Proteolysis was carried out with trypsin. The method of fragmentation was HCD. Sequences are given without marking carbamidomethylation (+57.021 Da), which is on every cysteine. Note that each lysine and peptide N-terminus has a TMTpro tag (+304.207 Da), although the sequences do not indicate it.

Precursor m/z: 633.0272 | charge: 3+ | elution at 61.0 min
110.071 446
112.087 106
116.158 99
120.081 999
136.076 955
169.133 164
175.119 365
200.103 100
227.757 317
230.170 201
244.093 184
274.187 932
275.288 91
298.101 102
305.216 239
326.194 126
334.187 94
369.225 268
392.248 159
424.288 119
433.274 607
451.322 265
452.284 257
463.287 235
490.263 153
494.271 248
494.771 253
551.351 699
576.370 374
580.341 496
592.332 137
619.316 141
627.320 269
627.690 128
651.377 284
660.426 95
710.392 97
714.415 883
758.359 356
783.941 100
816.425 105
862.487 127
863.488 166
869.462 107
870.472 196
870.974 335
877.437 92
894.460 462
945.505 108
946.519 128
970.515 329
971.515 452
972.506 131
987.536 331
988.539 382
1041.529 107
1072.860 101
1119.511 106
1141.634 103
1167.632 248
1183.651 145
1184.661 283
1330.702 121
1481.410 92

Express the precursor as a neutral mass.
In daltons, 1896.060, from (m/z − 1.00728) × 3.

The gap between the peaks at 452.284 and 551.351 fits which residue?
A difference of 99.067 is observed; it matches valine (V), residue mass 99.068.

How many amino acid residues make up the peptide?
Number of residues: 13.

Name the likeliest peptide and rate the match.
FVYPVPYTTRPPR
How sure: 99%

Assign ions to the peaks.
Imm-R-NH3 (112.087) | Imm-F (120.081) | Imm-Y (136.076) | y1 (175.119) | cleaved tag (305.216) | y3 (369.225) | a1 (424.288) | b1 (452.284) | y8^2 (494.271) | y8^2 M+1 (494.771) | b2 (551.351) | y10^2 (592.332) | int PYTTR (619.316) | y6-NH3 (710.392) | b3 (714.415) | y8-NH3 (970.515) | y8 (987.536) | y8 M+1 (988.539) | y10 (1183.651)
Probably co-isolated: QFAQDFVMHTDVR (3+), giving y2 (274.187) | y4 (490.263) | b2 (580.341) | y5 (627.320) | b3 (651.377) | y6 (758.359) | b5 (894.460) | b6 (1041.529)